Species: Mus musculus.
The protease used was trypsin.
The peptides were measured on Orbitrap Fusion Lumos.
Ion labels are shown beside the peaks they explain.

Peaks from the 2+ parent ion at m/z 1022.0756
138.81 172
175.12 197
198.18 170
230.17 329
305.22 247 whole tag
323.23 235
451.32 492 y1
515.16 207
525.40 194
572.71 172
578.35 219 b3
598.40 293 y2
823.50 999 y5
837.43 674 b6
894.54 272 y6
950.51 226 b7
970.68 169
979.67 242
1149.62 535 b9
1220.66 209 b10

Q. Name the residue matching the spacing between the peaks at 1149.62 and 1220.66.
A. Delta = 71.04; match: alanine (A) (residue mass 71.04).

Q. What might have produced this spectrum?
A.
1. (tmtpro)-TTASGDLAQAPGAFK(tmtpro): 0.99

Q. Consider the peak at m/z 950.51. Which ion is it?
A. You are looking at b7 at m/z 950.51, which corresponds to the first 7 residues (TTASGDL), charge 1+.

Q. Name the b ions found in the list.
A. b3, b6, b7, b9 and b10.

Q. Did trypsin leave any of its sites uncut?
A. No missed cleavages.